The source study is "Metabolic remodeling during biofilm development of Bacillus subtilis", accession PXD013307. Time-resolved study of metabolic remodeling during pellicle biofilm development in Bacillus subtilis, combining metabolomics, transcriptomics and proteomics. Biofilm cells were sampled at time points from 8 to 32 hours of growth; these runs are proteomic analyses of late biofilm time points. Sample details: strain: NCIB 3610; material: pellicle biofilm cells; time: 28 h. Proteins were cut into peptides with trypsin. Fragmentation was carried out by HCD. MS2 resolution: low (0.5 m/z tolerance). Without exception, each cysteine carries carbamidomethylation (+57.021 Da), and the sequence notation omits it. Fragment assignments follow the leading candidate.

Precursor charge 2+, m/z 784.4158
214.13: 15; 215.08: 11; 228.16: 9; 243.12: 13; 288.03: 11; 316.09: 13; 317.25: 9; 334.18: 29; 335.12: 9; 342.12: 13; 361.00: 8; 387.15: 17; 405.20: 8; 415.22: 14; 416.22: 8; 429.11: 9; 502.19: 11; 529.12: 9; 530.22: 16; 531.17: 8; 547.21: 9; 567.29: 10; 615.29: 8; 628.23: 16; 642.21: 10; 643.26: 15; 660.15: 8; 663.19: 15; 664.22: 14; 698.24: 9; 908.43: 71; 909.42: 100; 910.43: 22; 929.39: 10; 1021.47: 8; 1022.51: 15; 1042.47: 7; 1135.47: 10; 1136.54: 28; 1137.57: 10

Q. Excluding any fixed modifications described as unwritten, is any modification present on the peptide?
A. No, nothing to report.

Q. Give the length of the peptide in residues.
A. 14 residues in total.

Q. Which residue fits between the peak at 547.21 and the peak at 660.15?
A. The spacing of 112.94 matches leucine or isoleucine (L/I), whose residue mass is 113.08.

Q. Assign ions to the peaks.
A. 567.29: y5 | 698.24: y6 | 908.43: y8 | 1021.47: y9 | 1135.47: y10 | 334.18: b3 | 547.21: b5 | 660.15: b6 | 228.16: y2-H2O | 316.09: b3-H2O | 415.22: b4-H2O | 529.12: b5-H2O | 530.22: b5-NH3 | 642.21: b6-H2O | 643.26: b6-NH3 | 405.20: a4

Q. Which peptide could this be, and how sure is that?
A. EGFVNIPIMSYAVK (very strong)

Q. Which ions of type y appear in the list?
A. y5, y6, y8, y9 and y10.